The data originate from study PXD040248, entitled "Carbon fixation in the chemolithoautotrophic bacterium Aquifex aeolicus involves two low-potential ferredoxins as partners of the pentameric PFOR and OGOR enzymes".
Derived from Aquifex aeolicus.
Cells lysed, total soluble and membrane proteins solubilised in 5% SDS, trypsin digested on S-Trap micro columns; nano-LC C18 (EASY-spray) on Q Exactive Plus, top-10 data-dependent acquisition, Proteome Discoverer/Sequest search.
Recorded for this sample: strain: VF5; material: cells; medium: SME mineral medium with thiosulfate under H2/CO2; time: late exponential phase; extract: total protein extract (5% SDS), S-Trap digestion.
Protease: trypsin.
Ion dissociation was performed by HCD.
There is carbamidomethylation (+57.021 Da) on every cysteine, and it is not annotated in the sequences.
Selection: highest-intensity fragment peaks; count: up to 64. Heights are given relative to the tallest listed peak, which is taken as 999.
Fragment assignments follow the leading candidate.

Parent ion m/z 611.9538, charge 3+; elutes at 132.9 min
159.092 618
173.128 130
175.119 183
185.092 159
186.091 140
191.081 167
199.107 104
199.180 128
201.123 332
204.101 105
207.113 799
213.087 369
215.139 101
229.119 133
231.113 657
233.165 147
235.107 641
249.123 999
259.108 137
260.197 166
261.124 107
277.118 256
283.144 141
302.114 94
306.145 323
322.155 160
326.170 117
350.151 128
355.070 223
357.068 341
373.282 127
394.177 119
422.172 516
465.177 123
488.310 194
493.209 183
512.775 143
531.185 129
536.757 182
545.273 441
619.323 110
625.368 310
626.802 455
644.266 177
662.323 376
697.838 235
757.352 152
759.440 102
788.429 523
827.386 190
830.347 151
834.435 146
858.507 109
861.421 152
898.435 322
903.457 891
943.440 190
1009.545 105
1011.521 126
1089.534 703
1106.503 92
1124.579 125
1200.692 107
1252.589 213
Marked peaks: 159.092 [immonium W] | 201.123 [int. DL-CO] | 207.113 [int. YA-CO] | 229.119 [int. DL] | 235.107 [int. YA] | 249.123 [a2] | 259.108 [b2-H2O] | 260.197 [y2] | 277.118 [b2] | 302.114 [int. WD] | 306.145 [int. YAA] | 322.155 [int. YW-CO] | 350.151 [int. YW] | 373.282 [y3] | 422.172 [b3-H2O] | 465.177 [int. YWD] | 488.310 [y4] | 493.209 [b4-H2O] | 531.185 [int. DYHD] | 536.757 [y8-NH3++] | 545.273 [y8++] | 625.368 [y5] | 626.802 [y9++] | 662.323 [y10++] | 697.838 [y11++] | 788.429 [y6] | 903.457 [y7] | 1089.534 [y8] | 1252.589 [y9]
Peptide call: EFYAAYWDYHDLIK, 0.99
Calculated mass: 1832.8410 Da
Explained intensity: 64%
Bond coverage: 11 of 13
From protein: Lysine--tRNA ligase (lysS, O67258)
Position in protein: 365-378
Protein's organism: Aquifex aeolicus
Measured neutral mass: 1832.840 Da
Termini: one end was not made by the enzyme